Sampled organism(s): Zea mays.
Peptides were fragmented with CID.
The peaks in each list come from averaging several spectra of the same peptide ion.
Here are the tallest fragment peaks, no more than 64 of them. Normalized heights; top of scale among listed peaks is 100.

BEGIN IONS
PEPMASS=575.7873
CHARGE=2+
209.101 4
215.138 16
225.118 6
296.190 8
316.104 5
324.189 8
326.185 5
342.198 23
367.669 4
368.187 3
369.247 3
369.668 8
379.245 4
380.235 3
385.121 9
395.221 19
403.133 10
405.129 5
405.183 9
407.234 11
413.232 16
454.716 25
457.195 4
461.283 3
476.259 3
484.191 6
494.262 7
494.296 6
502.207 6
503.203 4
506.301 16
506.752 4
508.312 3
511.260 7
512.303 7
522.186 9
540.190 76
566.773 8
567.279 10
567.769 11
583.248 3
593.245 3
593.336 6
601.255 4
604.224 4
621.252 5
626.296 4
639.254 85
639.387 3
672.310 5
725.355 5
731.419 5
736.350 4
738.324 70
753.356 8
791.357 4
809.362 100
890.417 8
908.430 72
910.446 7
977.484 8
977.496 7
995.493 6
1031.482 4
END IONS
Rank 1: EIVAVVHSC[Carbamidomethyl]H - 99%
Theoretical neutral mass: 1149.5601 Da
Share of listed intensity explained: 80%
Bonds covered: 9 of 9
Fragment matches:
- 316.104: y2
- 403.133: y3
- 540.190: y4
- 639.254: y5
- 738.324: y6
- 369.668: y6 2+
- 809.362: y7
- 405.183: y7 2+
- 908.430: y8
- 454.716: y8 2+
- 511.260: y9 2+
- 342.198: b3
- 413.232: b4
- 512.303: b5
- 995.493: b9
- 385.121: y3-H2O
- 522.186: y4-H2O
- 621.252: y5-H2O
- 791.357: y7-H2O
- 890.417: y8-H2O
- 225.118: b2-H2O
- 324.189: b3-H2O
- 395.221: b4-H2O
- 494.296: b5-H2O
- 977.484: b9-H2O
- 215.138: a2
- 566.773: precursor-H2O 2+
- 369.247: internal VAVV
- 407.234: internal AVVH
- 484.191: internal VHSC[Carbamidomethyl]
- 567.279: precursor-H2O 2+ 13C